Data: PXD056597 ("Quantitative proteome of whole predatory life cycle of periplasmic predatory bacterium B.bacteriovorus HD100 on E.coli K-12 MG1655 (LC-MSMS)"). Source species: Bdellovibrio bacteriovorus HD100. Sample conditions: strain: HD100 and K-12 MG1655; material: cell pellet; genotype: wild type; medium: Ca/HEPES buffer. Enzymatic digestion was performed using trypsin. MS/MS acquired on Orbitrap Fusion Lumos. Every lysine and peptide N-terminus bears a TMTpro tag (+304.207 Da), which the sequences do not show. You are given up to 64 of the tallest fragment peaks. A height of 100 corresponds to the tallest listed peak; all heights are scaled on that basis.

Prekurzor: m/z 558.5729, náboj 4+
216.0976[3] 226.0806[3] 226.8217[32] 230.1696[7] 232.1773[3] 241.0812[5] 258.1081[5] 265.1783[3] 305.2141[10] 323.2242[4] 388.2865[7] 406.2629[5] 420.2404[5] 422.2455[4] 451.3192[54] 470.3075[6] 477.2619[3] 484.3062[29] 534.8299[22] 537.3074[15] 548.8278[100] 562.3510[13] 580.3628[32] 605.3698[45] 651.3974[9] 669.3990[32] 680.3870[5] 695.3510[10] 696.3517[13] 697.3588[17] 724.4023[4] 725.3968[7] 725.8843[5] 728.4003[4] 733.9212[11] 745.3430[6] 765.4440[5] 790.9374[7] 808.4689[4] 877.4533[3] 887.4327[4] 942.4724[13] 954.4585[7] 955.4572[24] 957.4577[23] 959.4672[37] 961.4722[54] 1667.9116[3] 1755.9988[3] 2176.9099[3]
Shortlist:
- TEKELQENAEK - 99%
Modified residues: only the fixed ones
Formula: C78[13C]21H166N18[15N]6O32
Calculated monoisotopic mass: 2230.2627 Da
Error: -0.1 ppm
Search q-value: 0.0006
Source protein: Putative haloacid dehalogenase-like hydrolase (Bd0205, Q6MR89)
Neutral mass: 2230.262 Da
Fragment matches:
  548.83 b4²⁺
  451.32 y1
  605.37 b5²⁺
  580.36 y2
  669.40 b6²⁺
  484.31 b3²⁺
  562.35 y2-H2O
  733.92 b7²⁺
  305.21 cleaved tag
  651.40 y3
  790.94 b8²⁺
  765.44 y4
  406.26 b1
  258.11 internal-QE
  877.45 y5-NH3